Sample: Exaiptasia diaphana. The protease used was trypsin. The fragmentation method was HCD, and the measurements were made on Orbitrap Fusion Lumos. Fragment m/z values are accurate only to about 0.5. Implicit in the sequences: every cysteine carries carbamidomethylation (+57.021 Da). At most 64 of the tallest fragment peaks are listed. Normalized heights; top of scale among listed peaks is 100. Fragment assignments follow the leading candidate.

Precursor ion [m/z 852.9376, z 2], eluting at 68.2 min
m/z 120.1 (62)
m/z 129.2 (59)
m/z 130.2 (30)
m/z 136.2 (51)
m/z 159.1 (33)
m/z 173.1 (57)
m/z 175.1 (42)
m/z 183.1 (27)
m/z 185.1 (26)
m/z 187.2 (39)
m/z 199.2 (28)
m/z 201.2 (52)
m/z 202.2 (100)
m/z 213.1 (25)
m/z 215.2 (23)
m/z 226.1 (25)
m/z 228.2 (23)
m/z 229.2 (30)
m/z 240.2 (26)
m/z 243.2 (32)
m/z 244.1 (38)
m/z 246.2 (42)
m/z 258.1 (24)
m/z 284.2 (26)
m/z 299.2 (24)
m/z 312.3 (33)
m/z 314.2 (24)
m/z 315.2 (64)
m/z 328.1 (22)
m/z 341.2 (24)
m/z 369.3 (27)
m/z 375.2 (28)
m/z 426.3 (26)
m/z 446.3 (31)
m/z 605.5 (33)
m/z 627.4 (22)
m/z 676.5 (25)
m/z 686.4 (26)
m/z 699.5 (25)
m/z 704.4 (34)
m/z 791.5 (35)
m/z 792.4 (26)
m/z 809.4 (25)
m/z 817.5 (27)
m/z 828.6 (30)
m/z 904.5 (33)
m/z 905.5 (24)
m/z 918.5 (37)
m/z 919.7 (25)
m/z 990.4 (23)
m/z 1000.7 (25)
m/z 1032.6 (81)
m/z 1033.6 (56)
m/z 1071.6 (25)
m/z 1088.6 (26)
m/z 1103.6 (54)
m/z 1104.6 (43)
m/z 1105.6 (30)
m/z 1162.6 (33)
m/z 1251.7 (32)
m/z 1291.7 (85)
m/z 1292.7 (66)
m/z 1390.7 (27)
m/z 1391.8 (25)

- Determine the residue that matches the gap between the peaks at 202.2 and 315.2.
  Gap 113.0: leucine or isoleucine (L/I), residue mass 113.1.

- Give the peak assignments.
  y_1 (175.1), y_3 (375.2), y_5 (605.5), y_6 (791.5), y_7 (904.5), y_9 (1032.6), y_10 (1103.6), y_12 (1291.7), y_13 (1390.7), y_15++ (809.4), b_2 (202.2), b_3 (315.2), b_2-NH3 (185.1), imm. W (159.1), y_7 isotope (905.5), y_9 isotope (1033.6), y_10 isotope (1104.6), y_12 isotope (1292.7), y_13 isotope (1391.8)

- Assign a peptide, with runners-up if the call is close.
  1. SNIVGMAGALWTETVR, 99%